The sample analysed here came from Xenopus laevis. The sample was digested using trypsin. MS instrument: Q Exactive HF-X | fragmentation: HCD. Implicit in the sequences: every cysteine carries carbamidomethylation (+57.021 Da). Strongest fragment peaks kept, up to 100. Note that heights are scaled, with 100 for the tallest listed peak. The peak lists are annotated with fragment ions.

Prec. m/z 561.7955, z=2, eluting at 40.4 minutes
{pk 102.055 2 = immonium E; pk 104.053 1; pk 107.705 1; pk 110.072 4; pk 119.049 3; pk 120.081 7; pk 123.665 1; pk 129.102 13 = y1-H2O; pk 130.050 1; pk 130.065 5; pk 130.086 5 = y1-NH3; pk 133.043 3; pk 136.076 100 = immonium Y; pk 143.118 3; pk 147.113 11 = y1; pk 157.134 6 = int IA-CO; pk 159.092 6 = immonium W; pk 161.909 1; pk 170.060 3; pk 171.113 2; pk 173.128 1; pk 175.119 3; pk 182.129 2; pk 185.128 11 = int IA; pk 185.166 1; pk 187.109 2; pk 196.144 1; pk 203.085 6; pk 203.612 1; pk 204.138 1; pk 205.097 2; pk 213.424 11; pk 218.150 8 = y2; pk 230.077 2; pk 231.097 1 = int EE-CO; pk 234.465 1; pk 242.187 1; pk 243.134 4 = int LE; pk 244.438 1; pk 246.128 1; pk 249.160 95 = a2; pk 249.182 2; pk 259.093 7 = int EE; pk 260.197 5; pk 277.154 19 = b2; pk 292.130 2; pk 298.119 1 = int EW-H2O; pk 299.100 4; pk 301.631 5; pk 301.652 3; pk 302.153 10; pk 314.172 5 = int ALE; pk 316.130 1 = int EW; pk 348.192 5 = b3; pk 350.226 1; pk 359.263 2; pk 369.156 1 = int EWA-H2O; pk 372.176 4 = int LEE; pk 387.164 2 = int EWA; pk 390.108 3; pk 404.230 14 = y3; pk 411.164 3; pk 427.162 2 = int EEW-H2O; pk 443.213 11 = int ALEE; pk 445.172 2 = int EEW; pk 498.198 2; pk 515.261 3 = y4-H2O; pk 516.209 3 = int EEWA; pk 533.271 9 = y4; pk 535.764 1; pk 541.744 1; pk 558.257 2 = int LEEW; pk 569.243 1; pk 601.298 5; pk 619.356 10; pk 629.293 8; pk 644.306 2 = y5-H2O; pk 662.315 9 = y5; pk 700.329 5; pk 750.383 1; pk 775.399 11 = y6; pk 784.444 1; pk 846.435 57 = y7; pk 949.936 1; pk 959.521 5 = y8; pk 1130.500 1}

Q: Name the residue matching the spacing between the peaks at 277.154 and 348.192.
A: A gap of 71.038 fits alanine (A), residue mass 71.037.

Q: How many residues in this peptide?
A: 9 amino acid residues.

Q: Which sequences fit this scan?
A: YIALEEWAK (prob. 99%)

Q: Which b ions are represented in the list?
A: b2 and b3.